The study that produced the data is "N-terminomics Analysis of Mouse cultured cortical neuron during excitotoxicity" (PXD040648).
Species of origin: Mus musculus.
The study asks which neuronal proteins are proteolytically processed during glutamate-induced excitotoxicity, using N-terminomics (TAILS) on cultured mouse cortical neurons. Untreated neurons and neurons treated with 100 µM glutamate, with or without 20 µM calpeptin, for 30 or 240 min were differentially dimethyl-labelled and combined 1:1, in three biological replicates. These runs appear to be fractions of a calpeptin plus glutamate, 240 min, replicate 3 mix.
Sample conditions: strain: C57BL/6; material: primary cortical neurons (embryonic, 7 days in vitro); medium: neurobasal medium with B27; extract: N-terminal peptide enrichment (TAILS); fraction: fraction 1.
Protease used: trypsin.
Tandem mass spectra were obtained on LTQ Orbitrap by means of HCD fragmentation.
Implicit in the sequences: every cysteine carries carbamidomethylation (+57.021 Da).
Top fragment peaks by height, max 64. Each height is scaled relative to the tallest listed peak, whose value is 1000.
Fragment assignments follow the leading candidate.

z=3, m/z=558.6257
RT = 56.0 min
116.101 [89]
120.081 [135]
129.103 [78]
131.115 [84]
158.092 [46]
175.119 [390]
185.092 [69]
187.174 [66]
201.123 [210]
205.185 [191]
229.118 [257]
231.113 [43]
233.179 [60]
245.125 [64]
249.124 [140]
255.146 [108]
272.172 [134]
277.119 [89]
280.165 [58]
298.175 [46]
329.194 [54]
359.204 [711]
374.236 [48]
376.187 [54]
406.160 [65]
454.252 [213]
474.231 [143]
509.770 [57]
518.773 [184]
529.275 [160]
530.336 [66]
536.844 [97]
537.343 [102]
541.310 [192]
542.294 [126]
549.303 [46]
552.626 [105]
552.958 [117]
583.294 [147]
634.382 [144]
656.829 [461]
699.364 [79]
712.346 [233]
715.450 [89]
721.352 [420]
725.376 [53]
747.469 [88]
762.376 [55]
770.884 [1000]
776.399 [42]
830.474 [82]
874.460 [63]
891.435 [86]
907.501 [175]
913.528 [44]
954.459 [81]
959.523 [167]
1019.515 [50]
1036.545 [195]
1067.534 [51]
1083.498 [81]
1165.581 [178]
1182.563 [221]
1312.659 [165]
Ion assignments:
mz,ion
120.08,imm F
158.09,y1-NH3
175.12,y1
185.09,int. SP
201.12,int. VE-CO
205.19,a2
229.12,int. VE
233.18,b2
249.12,int. EF-CO
255.15,y2-NH3
272.17,y2
277.12,int. EF
359.20,y3
374.24,y6(2+)
376.19,int. VEF
406.16,int. EFE
454.25,y7(2+)
474.23,y4
509.77,y8-H2O(2+)
518.77,y8(2+)
549.30,int. CIK(+32.06)D
552.63,prec-H2O(3+)
552.96,prec-H2O(3+) iso1
583.29,y9(2+)
634.38,y5
656.83,y10(2+)
712.35,y11-H2O(2+)
721.35,y11(2+)
747.47,y6
762.38,y12-NH3(2+)
770.88,y12(2+)
907.50,y7
1019.52,y8-NH3
1036.55,y8
1165.58,y9
1312.66,y10
Shortlist:
#1 (+32.06)-TVEFEECIK(+32.06)DSPR [fairly confident, 90%]
Elemental formula: C72H108[2H]8N18O25S
Calculated monoisotopic mass: 1672.8582 Da
Precursor mass error: -1.7 ppm
Protein: Arf-GAP with coiled-coil, ANK repeat and PH domain-containing protein (Acap3, Q6NXL5)
Location: 2-14
Organism: Mus musculus